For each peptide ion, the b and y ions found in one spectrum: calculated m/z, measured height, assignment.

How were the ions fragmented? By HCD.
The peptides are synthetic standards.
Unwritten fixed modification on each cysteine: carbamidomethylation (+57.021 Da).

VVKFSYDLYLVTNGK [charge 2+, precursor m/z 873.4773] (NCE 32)
147.113,60.2 y1+ | 199.144,21.8 b2+
204.134,36.9 y2+ | 318.177,37.7 y3+
419.225,100.0 y4+ | 474.307,60.4 b4+
518.293,57.5 y5+ | 631.377,50.9 y6+
664.368,14.1 b11++ | 774.409,97.8 y13++
794.441,44.9 y7+ | 823.943,23.0 y14++
907.525,27.8 y8+ | 1022.552,46.5 y9+
1115.577,13.7 b9+ | 1185.615,28.4 y10+
1228.661,14.5 b10+ | 1272.647,90.3 y11+
1419.715,73.5 y12+ | 1547.810,24.0 y13+

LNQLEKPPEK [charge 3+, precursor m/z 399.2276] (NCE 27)
147.113,24.5 y1+ | 228.134,17.8 b2+
235.634,16.4 y4++ | 299.682,7.0 y5++
356.193,20.7 b3+ | 363.711,3.0 b6++
364.203,8.9 y6++ | 373.208,16.5 y3+
420.745,12.9 y7++ | 469.277,4.7 b4+
470.261,75.0 y4+ | 484.774,14.0 y8++
541.796,100.0 y9++ | 598.356,19.2 y5+
727.398,32.1 y6+ | 840.483,31.7 y7+

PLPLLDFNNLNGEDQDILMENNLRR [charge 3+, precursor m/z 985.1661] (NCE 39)
175.119,48.6 y1+ | 211.144,100.0 b2+
308.197,9.2 b3+ | 336.699,3.6 y5++
401.220,4.7 y6++ | 421.281,6.0 b4+
523.282,6.7 y8++ | 558.347,5.8 y4+
579.824,31.7 y9++ | 637.338,9.1 y10++
672.390,8.1 y5+ | 701.367,53.1 y11++
758.880,10.7 y12++ | 851.912,15.0 y14++
908.934,16.5 y15++ | 932.473,3.1 y7+
965.476,14.4 y16++ | 1022.497,13.8 y17++
1045.557,4.1 y8+ | 1153.053,32.1 y19++
1158.641,14.9 y9+ | 1210.567,18.3 y20++
1267.109,17.6 y21++ | 1323.651,7.9 y22++
1372.177,9.8 y23++ | 1401.727,8.8 y11+

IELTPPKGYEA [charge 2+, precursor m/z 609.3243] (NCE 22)
219.098,2.5 y2+ | 243.134,57.9 b2+
356.218,22.8 b3+ | 381.195,12.1 y7++
382.161,0.3 y3+ | 431.719,0.9 y8++
439.182,0.5 y4+ | 457.266,39.2 b4+
488.261,5.2 y9++ | 500.279,0.9 b9++
552.782,2.3 y10++ | 554.318,1.0 b5+
564.800,10.9 b10++ | 567.277,0.4 y5+
664.330,3.0 y6+ | 761.383,100.0 y7+
836.488,0.5 b8+ | 862.430,32.3 y8+
975.515,41.7 y9+ | 999.551,5.6 b9+
1104.557,4.3 y10+ | 1128.594,2.8 b10+

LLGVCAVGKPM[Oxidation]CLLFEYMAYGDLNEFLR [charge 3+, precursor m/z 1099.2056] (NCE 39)
175.119,66.3 y1+ | 227.175,61.0 b2+
284.197,81.3 b3+ | 288.203,15.8 y2+
383.265,9.2 b4+ | 435.271,36.3 y3+
543.296,5.6 b5+ | 564.314,11.1 y4+
614.333,14.3 b6+ | 678.357,18.6 y5+
713.401,8.5 b7+ | 791.441,100.0 y6+
906.468,18.8 y7+ | 963.489,70.4 y8+
1077.505,5.0 y17++ | 1126.553,51.8 y9+
1197.590,47.7 y10+

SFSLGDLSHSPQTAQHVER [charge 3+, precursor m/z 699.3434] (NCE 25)
175.119,4.2 y1+ | 235.108,35.0 b2+
270.648,1.6 y4++ | 304.162,2.5 y2+
322.140,25.2 b3+ | 334.677,1.1 y5++
370.196,1.6 y6++ | 403.230,3.2 y3+
420.720,2.2 y7++ | 435.224,1.8 b4+
492.245,0.7 b5+ | 533.275,5.8 y9++
540.289,7.2 y4+ | 564.770,0.2 b11++
576.791,5.5 y10++ | 607.272,2.1 b6+
628.799,1.0 b12++ | 645.321,10.1 y11++
668.347,7.7 y5+ | 679.323,1.7 b13++
688.837,16.8 y12++ | 714.841,0.8 b14++
720.356,1.0 b7+ | 739.385,5.2 y6+
745.379,14.2 y13++ | 778.871,0.4 b15++
802.892,14.0 y14++ | 807.388,0.5 b8+
831.403,85.0 y15++ | 840.432,5.6 y7+
847.400,0.9 b16++ | 887.945,28.3 y16++
896.934,0.8 b17++ | 931.461,100.0 y17++
944.447,1.3 b9+ | 961.456,1.3 b18++
968.491,0.9 y8+ | 1004.995,0.6 y18++
1031.479,2.1 b10+ | 1065.544,10.9 y9+
1152.576,5.4 y10+ | 1256.591,0.8 b12+
1289.635,0.9 y11+ | 1376.667,0.7 y12+
1428.675,0.4 b14+ | 1489.751,0.3 y13+
1556.734,0.3 b15+

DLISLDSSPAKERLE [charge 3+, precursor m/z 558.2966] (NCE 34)
148.060,3.5 y1+ | 229.118,52.9 b2+
261.145,1.1 y2+ | 342.202,5.7 b3+
373.214,0.9 y6++ | 417.246,5.1 y3+
421.740,25.9 y7++ | 429.234,4.4 b4+
465.256,10.6 y8++ | 508.772,22.8 y9++
546.288,8.6 y4+ | 566.286,31.5 y10++
622.828,29.1 y11++ | 657.345,8.7 b6+
666.344,100.0 y12++ | 674.383,6.4 y5+
722.886,37.0 y13++ | 745.420,6.1 y6+
842.473,45.8 y7+ | 929.505,9.2 y8+
1016.537,10.9 y9+ | 1131.564,14.1 y10+
1244.648,1.5 y11+ | 1331.680,0.8 y12+

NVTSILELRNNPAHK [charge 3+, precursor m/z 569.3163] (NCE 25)
147.113,0.7 y1+ | 214.119,12.6 b2+
284.172,0.7 y2+ | 315.166,1.5 b3+
452.262,0.6 y4+ | 475.270,2.3 y8++
539.791,2.0 y9++ | 596.333,6.8 y10++
680.347,3.2 y6+ | 696.391,15.7 y12++
746.915,100.0 y13++ | 796.449,1.7 y14++